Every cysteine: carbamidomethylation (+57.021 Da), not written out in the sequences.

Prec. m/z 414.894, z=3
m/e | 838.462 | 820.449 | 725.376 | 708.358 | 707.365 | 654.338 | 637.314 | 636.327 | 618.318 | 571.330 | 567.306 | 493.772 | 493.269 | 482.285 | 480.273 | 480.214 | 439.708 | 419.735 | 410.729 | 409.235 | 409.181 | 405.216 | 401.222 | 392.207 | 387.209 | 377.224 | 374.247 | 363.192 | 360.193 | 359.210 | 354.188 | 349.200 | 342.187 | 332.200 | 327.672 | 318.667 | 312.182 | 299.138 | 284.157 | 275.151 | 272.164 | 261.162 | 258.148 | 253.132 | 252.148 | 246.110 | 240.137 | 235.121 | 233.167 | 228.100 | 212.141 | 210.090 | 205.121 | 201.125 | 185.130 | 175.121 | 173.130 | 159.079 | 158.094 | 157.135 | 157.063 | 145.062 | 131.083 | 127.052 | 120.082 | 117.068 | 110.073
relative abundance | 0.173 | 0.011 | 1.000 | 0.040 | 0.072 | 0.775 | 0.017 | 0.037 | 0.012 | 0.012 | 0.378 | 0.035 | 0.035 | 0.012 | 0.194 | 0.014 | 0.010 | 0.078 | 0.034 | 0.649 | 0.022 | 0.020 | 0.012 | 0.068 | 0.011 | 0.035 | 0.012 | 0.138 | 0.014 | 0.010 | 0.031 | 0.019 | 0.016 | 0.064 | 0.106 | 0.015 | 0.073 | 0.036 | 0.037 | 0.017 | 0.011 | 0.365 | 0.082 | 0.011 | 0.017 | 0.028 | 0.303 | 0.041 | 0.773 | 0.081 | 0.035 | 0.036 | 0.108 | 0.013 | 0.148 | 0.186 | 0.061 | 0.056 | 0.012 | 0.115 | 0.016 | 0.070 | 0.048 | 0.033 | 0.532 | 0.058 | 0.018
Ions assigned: 175.12 = y1 +R, 312.18 = y2 +H, 409.24 = y3 +P, 205.12 = y3++, 480.27 = y4 +A, 567.31 = y5 +S, 284.16 = y5++, 654.34 = y6 +S, 327.67 = y6++, 725.38 = y7 +A, 363.19 = y7++, 838.46 = y8 +L, 419.74 = y8++, 493.27 = y9++ +F, 145.06 = b2 +GS, 258.15 = b3 +L, 405.22 = b4 +F, 158.09 = y1-NH3, 392.21 = y3-NH3, 275.15 = y5-H2O++, 636.33 = y6-H2O, 637.31 = y6-NH3, 318.67 = y6-H2O++, 707.37 = y7-H2O, 354.19 = y7-H2O++, 820.45 = y8-H2O, 410.73 = y8-H2O++, 127.05 = b2-H2O, 240.14 = b3-H2O, 387.21 = b4-H2O, 571.33 = b6-H2O, 117.07 = a2, 377.22 = a4, 131.08 = int. AS-CO, 157.14 = int. LA-CO, 159.08 = int. AS, 173.13 = int. SL-CO, 185.13 = int. LA, 201.13 = int. SL, 228.10 = int. ASS-H2O, 233.17 = int. LF-CO, 235.12 = int. PH, 246.11 = int. ASS, 261.16 = int. LF, 272.16 = int. LAS, 332.20 = int. FLA, 374.25 = int. LFL, 110.07 = immonium H, 120.08 = immonium F, 493.77 = y9++ isotope
Best match: GSLFLASSAPHR (confidence 99%)
Modified residues: none
Formula: C55H87N17O16
Intensity explained: 96%
Cleavages seen: 10 of 11
Taxon: Homo sapiens
Order not fixed by the main ion series: G1-S2

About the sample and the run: Organism of origin: Homo sapiens. Fragmentation by HCD.